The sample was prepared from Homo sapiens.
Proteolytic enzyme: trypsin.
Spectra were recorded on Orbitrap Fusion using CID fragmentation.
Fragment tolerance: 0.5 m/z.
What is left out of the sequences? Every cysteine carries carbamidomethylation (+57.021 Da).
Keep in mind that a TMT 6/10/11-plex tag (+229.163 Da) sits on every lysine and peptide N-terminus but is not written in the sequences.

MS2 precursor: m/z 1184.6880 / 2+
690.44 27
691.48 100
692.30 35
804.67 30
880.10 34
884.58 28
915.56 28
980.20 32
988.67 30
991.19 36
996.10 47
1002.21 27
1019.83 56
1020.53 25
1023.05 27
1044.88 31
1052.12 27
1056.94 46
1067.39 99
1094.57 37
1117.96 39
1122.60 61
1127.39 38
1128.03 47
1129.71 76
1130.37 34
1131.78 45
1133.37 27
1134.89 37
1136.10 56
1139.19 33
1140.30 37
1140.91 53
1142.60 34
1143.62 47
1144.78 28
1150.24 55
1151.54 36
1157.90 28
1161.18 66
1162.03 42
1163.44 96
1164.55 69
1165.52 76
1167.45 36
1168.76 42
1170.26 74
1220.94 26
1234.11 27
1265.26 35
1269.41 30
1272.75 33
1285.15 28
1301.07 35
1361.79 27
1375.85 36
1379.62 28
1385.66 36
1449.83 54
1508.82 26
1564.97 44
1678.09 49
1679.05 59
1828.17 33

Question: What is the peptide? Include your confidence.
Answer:
  LFVTGLFSLNQDIPAFK, very high, 99%

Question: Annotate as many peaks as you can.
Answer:
b(4) 690.44
y(4) 691.48
y(4) M+1 692.30
y(5) 804.67
b(8) 1094.57
y(10) 1361.79
b(11) 1449.83
y(11) 1508.82
b(12) 1564.97
b(13) 1678.09
y(13) 1679.05

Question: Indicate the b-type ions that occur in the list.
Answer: b4, b8, b11, b12 and b13.

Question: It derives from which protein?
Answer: Exportin-1 (XPO1, O14980), residues 996 to 1012.

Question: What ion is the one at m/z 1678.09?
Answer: m/z: 1678.09 | Ion: b(13) | Description: the first 13 residues (LFVTGLFSLNQDI), charge 1+

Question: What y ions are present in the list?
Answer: y4, y5, y10, y11 and y13.